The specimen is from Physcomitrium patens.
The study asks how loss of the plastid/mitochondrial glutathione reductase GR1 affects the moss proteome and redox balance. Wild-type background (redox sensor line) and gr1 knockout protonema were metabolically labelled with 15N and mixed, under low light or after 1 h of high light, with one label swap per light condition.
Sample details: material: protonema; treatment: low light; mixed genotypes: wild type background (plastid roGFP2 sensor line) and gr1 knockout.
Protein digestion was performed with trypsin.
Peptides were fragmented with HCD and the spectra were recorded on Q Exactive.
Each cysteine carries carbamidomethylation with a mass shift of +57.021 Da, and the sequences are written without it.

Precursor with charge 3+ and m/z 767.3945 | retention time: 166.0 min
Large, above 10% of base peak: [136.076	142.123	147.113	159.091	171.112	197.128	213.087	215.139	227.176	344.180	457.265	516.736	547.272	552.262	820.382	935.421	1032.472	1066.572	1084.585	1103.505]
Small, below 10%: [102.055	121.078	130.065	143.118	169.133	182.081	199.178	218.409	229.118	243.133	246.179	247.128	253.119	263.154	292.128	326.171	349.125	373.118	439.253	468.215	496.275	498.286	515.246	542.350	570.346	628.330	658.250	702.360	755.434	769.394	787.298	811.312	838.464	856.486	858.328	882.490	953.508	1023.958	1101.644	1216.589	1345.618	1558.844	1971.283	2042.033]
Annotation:
147.113  y1 +K
246.179  y2 +V
547.272  y5 +GDE
820.382  y7 +CI
935.421  y8 +D
468.215  y8 2+
1032.472  y9 +P
516.736  y9 2+
1103.505  y10 +A
552.262  y10 2+
1216.589  y11 +L
1345.618  y12 +E
215.139  b2 +LT
344.180  b3 +E
457.265  b4 +L
570.346  b5 +L
755.434  b7 +GQ
856.486  b8 +T
1084.585  b10 +VE
197.128  b2-H2O
326.171  b3-H2O
439.253  b4-H2O
838.464  b8-H2O
1066.572  b10-H2O
143.118  int LG-CO
171.112  int LG
199.178  int LL-CO
213.087  int PD
227.176  int LL
229.118  int VE
243.133  int EL
373.118  int PDC
658.250  int PDCIGD
102.055  immonium E
Peptide candidates:
1) LTELLGQTVELAPDCIGDEVK [firm, 99%]
Modifications: only the fixed ones | Calculated monoisotopic mass: 2299.1617 Da | Precursor mass error: -0.0 ppm | Cleavages seen: 15 of 20 | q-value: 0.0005 | Measured neutral mass: 2299.162 Da | Order not shown by the fragments: L1-T2, G6-Q7, C15-I16, G17-E19